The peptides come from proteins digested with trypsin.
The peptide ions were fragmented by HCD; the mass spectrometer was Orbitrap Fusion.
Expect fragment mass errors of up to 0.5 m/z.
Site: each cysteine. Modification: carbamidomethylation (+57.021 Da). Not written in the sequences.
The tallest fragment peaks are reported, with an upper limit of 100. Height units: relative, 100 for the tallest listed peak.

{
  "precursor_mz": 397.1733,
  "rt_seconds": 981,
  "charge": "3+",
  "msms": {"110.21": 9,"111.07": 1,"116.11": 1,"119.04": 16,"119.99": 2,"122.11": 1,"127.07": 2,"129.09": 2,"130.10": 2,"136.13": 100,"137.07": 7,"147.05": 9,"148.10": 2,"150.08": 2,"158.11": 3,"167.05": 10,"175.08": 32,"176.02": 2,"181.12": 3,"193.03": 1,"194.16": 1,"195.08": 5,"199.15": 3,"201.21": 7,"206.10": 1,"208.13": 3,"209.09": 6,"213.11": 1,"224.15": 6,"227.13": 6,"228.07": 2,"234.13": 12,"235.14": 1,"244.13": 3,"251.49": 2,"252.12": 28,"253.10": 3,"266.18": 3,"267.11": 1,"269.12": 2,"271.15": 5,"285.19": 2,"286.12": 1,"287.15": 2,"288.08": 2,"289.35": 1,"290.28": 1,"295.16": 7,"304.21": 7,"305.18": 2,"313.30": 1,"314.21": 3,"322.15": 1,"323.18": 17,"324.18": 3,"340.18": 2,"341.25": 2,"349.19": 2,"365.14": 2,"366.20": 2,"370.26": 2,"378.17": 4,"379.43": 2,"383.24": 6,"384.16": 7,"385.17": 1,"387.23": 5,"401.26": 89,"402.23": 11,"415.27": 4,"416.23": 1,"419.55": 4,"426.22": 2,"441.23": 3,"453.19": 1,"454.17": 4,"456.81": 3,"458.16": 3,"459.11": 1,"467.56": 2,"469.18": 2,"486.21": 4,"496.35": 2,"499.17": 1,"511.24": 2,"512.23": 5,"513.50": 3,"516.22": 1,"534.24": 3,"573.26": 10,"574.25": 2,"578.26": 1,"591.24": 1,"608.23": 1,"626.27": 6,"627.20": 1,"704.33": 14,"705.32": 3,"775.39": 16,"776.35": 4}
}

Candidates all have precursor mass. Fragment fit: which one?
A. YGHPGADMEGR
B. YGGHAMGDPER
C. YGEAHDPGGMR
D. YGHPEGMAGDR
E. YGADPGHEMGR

Answer: B (YGGHAMGDPER). Ion matches (b and y): 10 for A, 14 for B, 3 for C, 5 for D and 4 for E.

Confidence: very high, 99%
Ion assignments: 110.21 [imm. H] | 136.13 [imm. Y] | 158.11 [y1-17] | 175.08 [y1] | 304.21 [y2] | 383.24 [y3-18] | 401.26 [y3] | 402.23 [y3 isotope] | 415.27 [b4] | 416.23 [b4 isotope] | 456.81 [y8^2+] | 486.21 [b5] | 573.26 [y5] | 574.25 [y5 isotope] | 704.33 [y6] | 705.32 [y6 isotope] | 775.39 [y7] | 776.35 [y7 isotope]